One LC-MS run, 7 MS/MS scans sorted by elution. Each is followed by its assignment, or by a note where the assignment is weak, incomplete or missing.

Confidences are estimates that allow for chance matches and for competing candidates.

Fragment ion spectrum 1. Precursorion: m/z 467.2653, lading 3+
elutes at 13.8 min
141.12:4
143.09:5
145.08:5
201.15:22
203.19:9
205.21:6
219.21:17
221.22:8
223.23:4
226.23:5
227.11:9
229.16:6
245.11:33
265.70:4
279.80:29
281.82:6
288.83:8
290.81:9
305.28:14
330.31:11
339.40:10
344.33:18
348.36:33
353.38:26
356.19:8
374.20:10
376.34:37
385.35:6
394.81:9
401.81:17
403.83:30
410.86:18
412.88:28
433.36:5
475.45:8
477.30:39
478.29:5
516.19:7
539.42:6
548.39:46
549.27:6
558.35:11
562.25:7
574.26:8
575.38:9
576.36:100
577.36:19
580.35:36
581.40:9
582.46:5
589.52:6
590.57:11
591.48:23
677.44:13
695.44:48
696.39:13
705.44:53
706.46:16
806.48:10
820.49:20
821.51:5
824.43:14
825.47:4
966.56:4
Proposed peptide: [iTRAQ8plex]-ATVEDEK[iTRAQ8plex] [firm, 99%]
Calculated mass: 1398.7816 Da
Cleavages seen: 6 of 6
Order not shown by the fragments: none
Fragment matches: 226.23 (y1^2+), 580.35 (y2), 290.81 (y2^2+), 695.44 (y3), 824.43 (y4), 412.88 (y4^2+), 376.34 (b1), 477.30 (b2), 576.36 (b3), 288.83 (b3^2+), 705.44 (b4), 353.38 (b4^2+), 820.49 (b5), 410.86 (b5^2+), 475.45 (b6^2+), 433.36 (y1-H2O), 806.48 (y4-H2O), 403.83 (y4-H2O^2+), 558.35 (b3-H2O), 344.33 (b4-H2O^2+), 401.81 (b5-H2O^2+), 548.39 (a3), 348.36 (a1 or y3^2+), 677.44 (y3-H2O or a4), 478.29 (b2 iso1), 577.36 (b3 iso1), 581.40 (y2 iso1), 696.39 (y3 iso1), 706.46 (b4 iso1), 821.51 (b5 iso1), 825.47 (y4 iso1)

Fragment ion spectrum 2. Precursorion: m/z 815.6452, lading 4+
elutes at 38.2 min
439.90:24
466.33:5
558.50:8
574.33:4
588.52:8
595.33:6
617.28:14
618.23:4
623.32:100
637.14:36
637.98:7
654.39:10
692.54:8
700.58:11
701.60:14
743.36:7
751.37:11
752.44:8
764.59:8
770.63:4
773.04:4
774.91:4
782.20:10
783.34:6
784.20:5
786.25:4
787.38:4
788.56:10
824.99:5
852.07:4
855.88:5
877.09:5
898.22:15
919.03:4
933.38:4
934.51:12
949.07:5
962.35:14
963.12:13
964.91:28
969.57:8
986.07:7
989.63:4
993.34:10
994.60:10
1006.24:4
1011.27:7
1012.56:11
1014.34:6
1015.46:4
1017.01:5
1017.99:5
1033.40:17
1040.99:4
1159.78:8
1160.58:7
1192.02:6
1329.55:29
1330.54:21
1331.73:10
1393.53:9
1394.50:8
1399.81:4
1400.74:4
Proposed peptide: unassigned

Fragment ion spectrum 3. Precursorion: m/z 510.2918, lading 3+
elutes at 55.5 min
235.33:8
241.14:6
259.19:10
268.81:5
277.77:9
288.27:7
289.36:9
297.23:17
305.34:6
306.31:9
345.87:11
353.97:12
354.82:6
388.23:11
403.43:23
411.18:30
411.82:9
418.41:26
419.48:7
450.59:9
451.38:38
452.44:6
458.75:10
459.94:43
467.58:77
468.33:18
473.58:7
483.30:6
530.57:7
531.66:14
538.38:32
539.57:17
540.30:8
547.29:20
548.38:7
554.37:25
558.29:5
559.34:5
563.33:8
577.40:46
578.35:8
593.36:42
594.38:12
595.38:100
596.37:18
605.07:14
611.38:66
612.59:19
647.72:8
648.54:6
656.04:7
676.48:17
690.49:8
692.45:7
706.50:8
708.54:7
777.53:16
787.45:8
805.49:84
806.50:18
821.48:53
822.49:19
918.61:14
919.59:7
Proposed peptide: [iTRAQ8plex]-RSC[Carbamidomethyl]PLC[Carbamidomethyl]K[iTRAQ8plex] [speculative, 35%]
Fragment matches: 451.38 (y1), 611.38 (y2), 306.31 (y2^2+), 821.48 (y4), 411.18 (y4^2+), 708.54 (b3), 805.49 (b4), 403.43 (b4^2+), 918.61 (b5), 459.94 (b5^2+), 593.36 (y2-H2O), 706.50 (y3-H2O), 690.49 (b3-H2O), 787.45 (b4-H2O), 452.44 (y1 iso1), 806.50 (b4 iso1), 822.49 (y4 iso1), 919.59 (b5 iso1)

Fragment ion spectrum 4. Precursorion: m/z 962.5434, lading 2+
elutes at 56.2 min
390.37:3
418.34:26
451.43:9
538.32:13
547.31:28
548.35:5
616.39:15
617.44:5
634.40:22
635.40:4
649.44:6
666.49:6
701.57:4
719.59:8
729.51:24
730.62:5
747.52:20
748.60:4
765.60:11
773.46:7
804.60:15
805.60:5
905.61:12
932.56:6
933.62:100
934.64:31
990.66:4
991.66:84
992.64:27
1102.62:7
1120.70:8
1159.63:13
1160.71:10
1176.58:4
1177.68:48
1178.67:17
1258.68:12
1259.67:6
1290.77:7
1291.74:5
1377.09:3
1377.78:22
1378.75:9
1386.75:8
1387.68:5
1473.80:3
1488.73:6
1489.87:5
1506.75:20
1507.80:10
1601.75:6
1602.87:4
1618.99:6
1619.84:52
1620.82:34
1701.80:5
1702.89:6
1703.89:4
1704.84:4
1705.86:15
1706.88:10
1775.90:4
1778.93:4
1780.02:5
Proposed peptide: [iTRAQ8plex]-LESLEDTHMIK[iTRAQ8plex] [speculative, 35%]
Fragment matches: 451.43 (y1), 933.62 (y5), 1177.68 (y7), 1290.77 (y8), 1377.78 (y9), 1506.75 (y10), 418.34 (b1), 547.31 (b2), 634.40 (b3), 747.52 (b4), 991.66 (b6), 1473.80 (b10), 1159.63 (y7-H2O), 1488.73 (y10-H2O), 616.39 (b3-H2O), 729.51 (b4-H2O), 390.37 (a1), 719.59 (a4), 548.35 (b2 iso1), 617.44 (b3-H2O iso1), 635.40 (b3 iso1), 730.62 (b4-H2O iso1), 748.60 (b4 iso1), 934.64 (y5 iso1), 992.64 (b6 iso1), 1160.71 (y7-H2O iso1), 1178.67 (y7 iso1), 1291.74 (y8 iso1), 1378.75 (y9 iso1), 1507.80 (y10 iso1)

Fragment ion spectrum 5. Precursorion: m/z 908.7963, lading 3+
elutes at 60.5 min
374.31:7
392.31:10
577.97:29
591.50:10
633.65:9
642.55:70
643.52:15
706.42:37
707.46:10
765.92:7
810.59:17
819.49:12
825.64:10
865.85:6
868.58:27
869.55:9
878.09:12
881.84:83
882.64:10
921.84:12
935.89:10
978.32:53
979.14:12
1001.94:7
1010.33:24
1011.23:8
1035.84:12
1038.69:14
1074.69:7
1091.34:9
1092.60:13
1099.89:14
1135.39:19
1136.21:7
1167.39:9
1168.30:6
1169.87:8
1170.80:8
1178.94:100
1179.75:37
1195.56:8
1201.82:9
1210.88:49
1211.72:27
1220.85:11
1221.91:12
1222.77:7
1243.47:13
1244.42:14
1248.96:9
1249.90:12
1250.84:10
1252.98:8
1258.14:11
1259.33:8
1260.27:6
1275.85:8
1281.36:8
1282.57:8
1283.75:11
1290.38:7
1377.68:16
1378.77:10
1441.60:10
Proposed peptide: [iTRAQ8plex]-SAQDLSSVSM[Oxidation]DEVGIPLRNTER [good, 90%]
Calculated mass: 2723.3703 Da
Cleavages seen: 8 of 21
Order not shown by the fragments: A2-Q3, S6-V8, S9-D11, E12-T20
Fragment matches: 1283.75 (y11), 642.55 (y11^2+), 1010.33 (y18^2+), 1167.39 (y21^2+), 392.31 (b1), 591.50 (b3), 706.42 (b4), 819.49 (b5), 1092.60 (b8), 1441.60 (b11), 1210.88 (b20^2+), 1275.85 (b21^2+), 868.58 (y7-NH3), 1038.69 (y9-NH3), 1074.69 (b8-H2O), 577.97 (y10^2+ or y15^3+), 707.46 (b4 iso1), 869.55 (y7-NH3 iso1)

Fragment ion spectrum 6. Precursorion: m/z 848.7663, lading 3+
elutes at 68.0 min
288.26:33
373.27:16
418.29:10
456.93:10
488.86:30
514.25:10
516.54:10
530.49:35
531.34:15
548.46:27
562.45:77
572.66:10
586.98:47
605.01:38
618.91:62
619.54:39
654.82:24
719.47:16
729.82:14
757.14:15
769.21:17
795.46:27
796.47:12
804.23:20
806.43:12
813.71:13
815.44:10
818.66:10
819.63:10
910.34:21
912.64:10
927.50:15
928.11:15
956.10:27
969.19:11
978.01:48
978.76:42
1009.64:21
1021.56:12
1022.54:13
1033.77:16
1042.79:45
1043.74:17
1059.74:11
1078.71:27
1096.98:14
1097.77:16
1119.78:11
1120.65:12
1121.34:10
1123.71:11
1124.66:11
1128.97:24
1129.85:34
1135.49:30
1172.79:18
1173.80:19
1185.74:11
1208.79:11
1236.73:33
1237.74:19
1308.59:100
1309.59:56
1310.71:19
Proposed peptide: [iTRAQ8plex]-GRPITM[Oxidation]FIPSDVDNYDDIR [good, 90%]
Calculated mass: 2543.2633 Da
Cleavages seen: 9 of 18
Order not shown by the fragments: G1-M6, P9-S10, N14-D17
Fragment matches: 288.26 (y2), 795.46 (y6), 910.34 (y7), 1009.64 (y8), 1124.66 (y9), 1308.59 (y11), 654.82 (y11^2+), 488.86 (b6^2+), 1123.71 (b7), 562.45 (b7^2+), 1236.73 (b8), 618.91 (b8^2+), 1128.97 (b17^2+), 1185.74 (b18^2+), 1208.79 (a8), 796.47 (y6 iso1), 1237.74 (b8 iso1), 1309.59 (y11 iso1)

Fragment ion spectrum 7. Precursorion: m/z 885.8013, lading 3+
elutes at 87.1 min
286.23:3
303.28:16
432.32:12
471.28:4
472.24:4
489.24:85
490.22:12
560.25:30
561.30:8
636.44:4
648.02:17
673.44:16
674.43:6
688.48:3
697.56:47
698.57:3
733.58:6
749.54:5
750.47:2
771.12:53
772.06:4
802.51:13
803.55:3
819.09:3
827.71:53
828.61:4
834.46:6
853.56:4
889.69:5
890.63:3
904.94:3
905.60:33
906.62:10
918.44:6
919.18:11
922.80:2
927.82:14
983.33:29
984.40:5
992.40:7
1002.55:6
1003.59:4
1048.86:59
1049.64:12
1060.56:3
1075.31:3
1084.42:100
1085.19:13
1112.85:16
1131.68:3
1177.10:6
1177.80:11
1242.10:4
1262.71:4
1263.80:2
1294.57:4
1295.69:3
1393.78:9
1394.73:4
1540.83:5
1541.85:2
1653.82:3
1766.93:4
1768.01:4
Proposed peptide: [iTRAQ8plex]-SNQVTAPEYVFLISELAGEQR [firm, 99%]
Calculated mass: 2654.3859 Da
Cleavages seen: 14 of 20
Order not shown by the fragments: S1-V4, P7-E8, Q20-R21
Fragment matches: 303.28 (y2), 432.32 (y3), 489.24 (y4), 560.25 (y5), 673.44 (y6), 802.51 (y7), 1262.71 (y11), 733.58 (b4), 834.46 (b5), 905.60 (b6), 1131.68 (b8), 648.02 (b9^2+), 1393.78 (b10), 697.56 (b10^2+), 1540.83 (b11), 771.12 (b11^2+), 1766.93 (b13), 927.82 (b14^2+), 1048.86 (b16^2+), 1084.42 (b17^2+), 1112.85 (b18^2+), 1177.10 (b19^2+), 286.23 (y2-NH3), 471.28 (y4-H2O), 688.48 (b10-H2O^2+), 983.33 (b15-H2O^2+), 1075.31 (b17-H2O^2+), 827.71 (b12^2+ or y14^2+), 490.22 (y4 iso1), 561.30 (y5 iso1), 674.43 (y6 iso1), 803.55 (y7 iso1), 906.62 (b6 iso1), 1263.80 (y11 iso1), 1394.73 (b10 iso1), 1541.85 (b11 iso1), 1768.01 (b13 iso1)

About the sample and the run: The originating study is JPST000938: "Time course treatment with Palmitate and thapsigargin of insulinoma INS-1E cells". The sample was prepared from Rattus rattus. Experimental condition: material: INS-1E insulinoma cells; strain: INS-1E. The digestion used trypsin. Mass spectrometer LTQ Orbitrap Velos, fragmentation CID. Fragment m/z values are accurate only to about 0.5.